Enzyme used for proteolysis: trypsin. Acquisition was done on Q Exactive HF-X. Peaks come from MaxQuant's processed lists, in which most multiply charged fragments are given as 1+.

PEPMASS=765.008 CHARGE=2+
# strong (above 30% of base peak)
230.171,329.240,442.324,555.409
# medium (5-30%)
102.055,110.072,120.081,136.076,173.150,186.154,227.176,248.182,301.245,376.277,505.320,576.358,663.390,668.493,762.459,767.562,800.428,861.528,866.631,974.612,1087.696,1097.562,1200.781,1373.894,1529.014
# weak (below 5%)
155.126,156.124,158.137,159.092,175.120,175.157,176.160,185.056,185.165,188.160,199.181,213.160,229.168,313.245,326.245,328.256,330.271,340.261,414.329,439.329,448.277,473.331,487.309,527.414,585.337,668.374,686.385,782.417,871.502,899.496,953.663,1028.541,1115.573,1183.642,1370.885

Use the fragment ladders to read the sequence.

The 2+ precursor ion, m/z 765.008, has neutral mass 1528.001 Da.

y ions, from the C-terminus, starting at water plus a proton (19.018):
y1 376.277: +357.259 = K(+229.16)
y2 505.320: +129.043 = E
y3 576.358: +71.038 = A
y4 663.390: +87.032 = S
y5 762.459: +99.069 = V
y6 861.528: +99.069 = V
y7 974.612: +113.084 = L/I
y8 1087.696: +113.084 = L/I
y9 1200.781: +113.085 = L/I
From the final y ion to the whole peptide (MH+): 328.23 = V with the terminal +229.16

b ladder as read from the N-terminus, with a proton (1.007) as the base:
b1 329.240: +328.233 = V with the terminal +229.16
b2 442.324: +113.084 = L/I
b3 555.409: +113.085 = L/I
b4 668.493: +113.084 = L/I
b5 767.562: +99.069 = V
b6 866.631: +99.069 = V
b7 953.663: +87.032 = S
Mass difference, last b ion to MH+ minus H2O: 557.34 = a gap, left open

The peptide [TMT6plex]-VLILVVSAEK[TMT6plex] is the match, with a theoretical mass of 1528.001 Da. The ladders do not distinguish L from I.

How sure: very high
Matched peaks:
immonium E: 102.055
internal-LV-CO: 185.165
internal-LI-CO: 199.181
internal-LV: 213.160
internal-LI: 227.176
whole tag: 230.171
a1: 301.245
internal-ILV: 326.245
b1: 329.240
internal-LIL: 340.261
y1: 376.277
a2: 414.329
internal-LILV: 439.329
b2: 442.324
y2-H2O: 487.309
y2: 505.320
a3: 527.414
b3: 555.409
y3: 576.358
y4: 663.390
b4: 668.493
y5: 762.459
b5: 767.562
y6: 861.528
b6: 866.631
b7: 953.663
y7: 974.612
y8: 1087.696
y9: 1200.781
parent: 1529.014